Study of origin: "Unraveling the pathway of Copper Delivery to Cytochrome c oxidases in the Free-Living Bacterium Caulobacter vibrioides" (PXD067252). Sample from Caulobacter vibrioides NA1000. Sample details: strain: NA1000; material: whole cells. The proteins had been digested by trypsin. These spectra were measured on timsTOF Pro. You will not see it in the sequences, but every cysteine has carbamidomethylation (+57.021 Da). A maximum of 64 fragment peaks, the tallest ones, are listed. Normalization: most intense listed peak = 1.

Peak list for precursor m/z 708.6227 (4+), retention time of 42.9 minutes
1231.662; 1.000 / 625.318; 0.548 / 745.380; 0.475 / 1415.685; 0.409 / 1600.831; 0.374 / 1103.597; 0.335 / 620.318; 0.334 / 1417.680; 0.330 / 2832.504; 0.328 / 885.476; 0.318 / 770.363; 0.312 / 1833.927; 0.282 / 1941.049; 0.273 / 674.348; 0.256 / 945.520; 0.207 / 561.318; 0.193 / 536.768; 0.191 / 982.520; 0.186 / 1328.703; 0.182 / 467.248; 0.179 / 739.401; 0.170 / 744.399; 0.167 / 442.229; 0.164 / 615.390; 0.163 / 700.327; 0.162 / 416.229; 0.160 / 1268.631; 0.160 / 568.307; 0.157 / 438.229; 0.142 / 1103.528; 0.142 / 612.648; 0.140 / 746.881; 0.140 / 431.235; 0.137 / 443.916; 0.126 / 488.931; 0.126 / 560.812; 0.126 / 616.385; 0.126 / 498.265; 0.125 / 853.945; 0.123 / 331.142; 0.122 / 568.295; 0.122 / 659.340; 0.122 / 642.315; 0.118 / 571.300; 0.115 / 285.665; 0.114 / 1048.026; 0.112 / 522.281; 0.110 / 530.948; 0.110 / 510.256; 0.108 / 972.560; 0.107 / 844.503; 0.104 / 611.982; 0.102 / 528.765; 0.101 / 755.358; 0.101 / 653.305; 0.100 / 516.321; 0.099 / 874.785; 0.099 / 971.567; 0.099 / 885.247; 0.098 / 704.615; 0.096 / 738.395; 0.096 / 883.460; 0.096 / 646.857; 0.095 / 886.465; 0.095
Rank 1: HEGRPVLGSIGQPYVNEIFIGHAGGAR - 0.90
Mods: none; Formula: C126H195N39O36; Share of listed intensity explained: 32%; Cleavages seen: 12 of 26; Protein: Histidinol-phosphatase (CCNA_02335, A0A0H3CA67); Protein's organism: Caulobacter vibrioides; Precursor neutral mass: 2830.462 Da
Ions assigned:
- y5, 431.235
- b9²⁺, 467.248
- b15³⁺, 530.948
- y6, 568.295
- b17³⁺, 611.982
- y7, 625.318
- y8, 738.395
- y9, 885.476
- b26³⁺, 886.465
- b11, 1103.597
- b12, 1231.662
- b13, 1328.703
- y15, 1600.831
- b17, 1833.927